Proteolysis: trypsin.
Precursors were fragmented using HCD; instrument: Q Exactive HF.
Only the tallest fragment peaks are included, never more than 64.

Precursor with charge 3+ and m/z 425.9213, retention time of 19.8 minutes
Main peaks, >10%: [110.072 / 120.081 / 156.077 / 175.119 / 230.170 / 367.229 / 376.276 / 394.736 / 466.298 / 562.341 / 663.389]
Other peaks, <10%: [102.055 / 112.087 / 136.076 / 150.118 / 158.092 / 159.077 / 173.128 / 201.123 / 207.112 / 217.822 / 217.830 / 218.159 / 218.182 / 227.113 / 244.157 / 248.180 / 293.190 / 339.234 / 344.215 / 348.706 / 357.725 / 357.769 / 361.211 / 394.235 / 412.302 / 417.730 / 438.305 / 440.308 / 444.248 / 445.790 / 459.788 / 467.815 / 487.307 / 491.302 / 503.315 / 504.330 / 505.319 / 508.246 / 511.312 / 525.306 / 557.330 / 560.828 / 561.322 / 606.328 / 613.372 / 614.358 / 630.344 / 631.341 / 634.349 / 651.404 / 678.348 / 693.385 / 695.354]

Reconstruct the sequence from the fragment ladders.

The neutral mass of the precursor (m/z 425.9213, 3+) is 1274.742 Da.

The y series goes from the C-terminus, and its starting value is water plus a proton (19.018):
y1 376.276: +357.258 = K(+229.16)
y2 505.319: +129.043 = E
y3 562.341: +57.022 = G
y4 663.389: +101.048 = T
Whole peptide (MH+) minus the last y ion: 612.36 = a gap of unknown composition

b ions in order from the N-terminus, measured from a proton (1.007):
b1 367.229: +366.222 = H with the terminal +229.16
b2 466.298: +99.069 = V
b3 613.372: +147.074 = F

Answer: the peptide is (tmt)-HVFTGEK(tmt), with calculated mass 1274.739 Da.

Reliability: high
Matched peaks: 120.081: imm F, 367.229: b1, 376.276: y1, 466.298: b2, 110.072: imm H, 562.341: y3, 230.170: intact tag, 663.389: y4, 505.319: y2, 613.372: b3, 438.305: a2, 487.307: y2-H2O, 348.706: b4-H2O^2, 339.234: a1, 244.157: y2-H2O^2, 102.055: imm E